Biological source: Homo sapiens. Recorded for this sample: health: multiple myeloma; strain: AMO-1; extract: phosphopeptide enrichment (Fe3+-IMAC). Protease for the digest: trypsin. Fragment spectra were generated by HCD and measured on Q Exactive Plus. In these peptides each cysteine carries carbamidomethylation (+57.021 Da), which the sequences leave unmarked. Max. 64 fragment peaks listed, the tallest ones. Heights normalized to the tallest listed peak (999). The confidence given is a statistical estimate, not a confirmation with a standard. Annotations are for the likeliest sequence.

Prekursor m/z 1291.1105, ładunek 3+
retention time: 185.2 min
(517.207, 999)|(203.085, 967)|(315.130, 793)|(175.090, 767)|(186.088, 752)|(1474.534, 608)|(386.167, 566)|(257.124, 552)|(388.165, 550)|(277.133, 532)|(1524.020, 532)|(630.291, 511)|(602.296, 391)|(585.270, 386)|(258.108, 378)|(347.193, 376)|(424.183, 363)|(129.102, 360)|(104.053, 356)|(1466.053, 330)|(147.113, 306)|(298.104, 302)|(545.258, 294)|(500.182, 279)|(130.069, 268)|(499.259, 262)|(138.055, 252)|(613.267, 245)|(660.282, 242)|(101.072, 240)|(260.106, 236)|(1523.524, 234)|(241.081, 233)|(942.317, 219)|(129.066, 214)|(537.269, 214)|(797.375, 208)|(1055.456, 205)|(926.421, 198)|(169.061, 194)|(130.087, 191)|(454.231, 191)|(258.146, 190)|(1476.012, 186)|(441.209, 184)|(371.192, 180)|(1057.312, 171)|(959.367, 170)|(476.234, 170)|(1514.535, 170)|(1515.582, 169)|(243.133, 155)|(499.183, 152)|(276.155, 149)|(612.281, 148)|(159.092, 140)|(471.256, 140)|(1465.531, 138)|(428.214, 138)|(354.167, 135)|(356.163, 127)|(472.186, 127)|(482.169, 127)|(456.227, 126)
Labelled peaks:
- 147.11: y1 +K
- 276.16: y2 +E
- 347.19: y3 +A
- 476.23: y4 +E
- 203.09: b2 +MA
- 260.11: b3 +G
- 388.17: b4 +Q
- 517.21: b5 +E
- 630.29: b6 +I
- 129.10: y1-18
- 130.09: y1-17
- 258.15: y2-18
- 130.07: y2-17^2+
- 545.26: y5-98
- 660.28: y6-98
- 942.32: y8-98
- 500.18: b5-17
- 612.28: b6-18
- 613.27: b6-17
- 175.09: a2
- 602.30: a6
- 129.07: internal-AG
- 186.09: internal-GQ
- 243.13: internal-EI
- 257.12: internal-AGQ
- 258.11: internal-QE
- 315.13: internal-GQE
- 371.19: internal-QEI
- 386.17: internal-AGQE
- 428.21: internal-GQEI
- 101.07: imm. Q
- 104.05: imm. M
Best candidate: MAGQEIPEEGREVEEFS[+79.9663]EDDDEDDS[+79.9663]DDS[+79.9663]EAEK (65%)